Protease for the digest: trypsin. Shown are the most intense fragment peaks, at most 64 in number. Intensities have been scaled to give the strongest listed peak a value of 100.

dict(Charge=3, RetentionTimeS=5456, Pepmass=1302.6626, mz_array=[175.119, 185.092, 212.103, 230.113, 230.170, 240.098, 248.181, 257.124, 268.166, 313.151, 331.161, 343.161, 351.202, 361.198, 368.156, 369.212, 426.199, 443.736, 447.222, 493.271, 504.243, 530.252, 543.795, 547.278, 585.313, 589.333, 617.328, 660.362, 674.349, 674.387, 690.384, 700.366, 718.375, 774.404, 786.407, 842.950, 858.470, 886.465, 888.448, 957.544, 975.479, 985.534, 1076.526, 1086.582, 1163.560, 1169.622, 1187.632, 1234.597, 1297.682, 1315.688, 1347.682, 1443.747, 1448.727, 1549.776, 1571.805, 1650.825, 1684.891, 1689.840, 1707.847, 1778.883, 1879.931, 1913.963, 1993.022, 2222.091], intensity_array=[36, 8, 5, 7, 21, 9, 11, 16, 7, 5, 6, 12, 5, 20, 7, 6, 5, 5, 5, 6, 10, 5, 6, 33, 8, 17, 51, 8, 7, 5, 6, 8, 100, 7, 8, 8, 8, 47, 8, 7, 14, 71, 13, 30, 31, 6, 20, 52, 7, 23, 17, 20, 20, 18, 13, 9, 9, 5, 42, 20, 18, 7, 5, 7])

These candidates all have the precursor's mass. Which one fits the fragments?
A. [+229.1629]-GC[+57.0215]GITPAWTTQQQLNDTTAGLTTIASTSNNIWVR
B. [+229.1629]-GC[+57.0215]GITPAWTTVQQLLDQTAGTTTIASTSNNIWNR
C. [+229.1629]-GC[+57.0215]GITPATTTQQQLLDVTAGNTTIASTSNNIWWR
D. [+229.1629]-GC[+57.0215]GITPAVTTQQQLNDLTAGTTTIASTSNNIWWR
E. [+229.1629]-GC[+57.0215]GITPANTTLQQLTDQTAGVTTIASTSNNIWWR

Answer D: [+229.1629]-GC[+57.0215]GITPAVTTQQQLNDLTAGTTTIASTSNNIWWR.

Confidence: 99%
Peak annotations: y1 = 175.119, y2 = 361.198, y3 = 547.278, y4 = 660.362, y5 = 774.404, y6 = 888.448, y7 = 975.479, y8 = 1076.526, y9 = 1163.560, y10 = 1234.597, y11 = 1347.682, y11^2 = 674.349, y12 = 1448.727, y13 = 1549.776, y14 = 1650.825, y15 = 1707.847, y16 = 1778.883, y17 = 1879.931, y18 = 1993.022, y20 = 2222.091, b2 = 447.222, b3 = 504.243, b4 = 617.328, b5 = 718.375, b7 = 886.465, b8 = 985.534, b9 = 1086.582, b10 = 1187.632, b11 = 1315.688, b12 = 1443.747, b13 = 1571.805, b14 = 1684.891, b16 = 1913.963, y3-NH3 = 530.252, y15-H2O = 1689.840, b5-H2O = 700.366, b10-H2O = 1169.622, b11-H2O = 1297.682, a4 = 589.333, a5 = 690.384, a7 = 858.470, a8 = 957.544, internal-TQ-H2O = 212.103, internal-TQ = 230.113, internal-QQ = 257.124, internal-PAV = 268.166, internal-TTQ-H2O = 313.151, internal-TTQ = 331.161, internal-LND = 343.161, internal-GITP = 369.212, cleaved tag = 230.170